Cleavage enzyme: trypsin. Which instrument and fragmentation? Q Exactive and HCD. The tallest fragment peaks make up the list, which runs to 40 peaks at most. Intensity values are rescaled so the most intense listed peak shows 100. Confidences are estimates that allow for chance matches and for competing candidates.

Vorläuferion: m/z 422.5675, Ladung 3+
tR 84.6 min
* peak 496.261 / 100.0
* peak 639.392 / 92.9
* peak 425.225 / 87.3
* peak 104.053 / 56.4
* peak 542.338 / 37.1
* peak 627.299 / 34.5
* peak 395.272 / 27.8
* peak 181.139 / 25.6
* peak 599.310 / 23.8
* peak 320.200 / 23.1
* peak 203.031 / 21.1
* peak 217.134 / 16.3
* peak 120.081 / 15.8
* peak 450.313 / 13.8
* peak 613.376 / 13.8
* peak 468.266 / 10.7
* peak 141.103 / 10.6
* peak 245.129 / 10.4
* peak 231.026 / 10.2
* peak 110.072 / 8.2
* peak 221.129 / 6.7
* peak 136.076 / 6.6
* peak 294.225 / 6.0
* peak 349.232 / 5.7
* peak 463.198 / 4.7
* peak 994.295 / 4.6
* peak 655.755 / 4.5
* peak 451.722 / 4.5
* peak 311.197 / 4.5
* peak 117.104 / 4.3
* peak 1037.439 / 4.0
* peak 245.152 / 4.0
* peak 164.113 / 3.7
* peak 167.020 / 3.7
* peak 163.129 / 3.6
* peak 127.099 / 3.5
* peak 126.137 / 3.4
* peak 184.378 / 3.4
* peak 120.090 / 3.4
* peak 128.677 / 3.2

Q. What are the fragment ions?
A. [(104.053, "immonium M"), (120.081, "immonium F"), (163.129, "y1-H2O"), (164.113, "y1-NH3"), (181.139, "y1"), (217.134, "int(PF-CO)"), (245.129, "int(PF)"), (294.225, "y2"), (311.197, "y5-H2O^2"), (320.200, "y5^2"), (395.272, "y3"), (425.225, "b3"), (468.266, "a4"), (496.261, "b4"), (542.338, "y4"), (599.310, "a5"), (627.299, "b5"), (639.392, "y5")]

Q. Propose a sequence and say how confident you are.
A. R(+6)FDAMPFTLR(+6)
Estimated confidence: 99%

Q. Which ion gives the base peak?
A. The ion b4 accounts for m/z 496.261: the first 4 residues (RFDA), charge 1+.

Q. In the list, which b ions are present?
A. b3, b4 and b5.

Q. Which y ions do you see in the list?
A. y1, y2, y3, y4 and y5.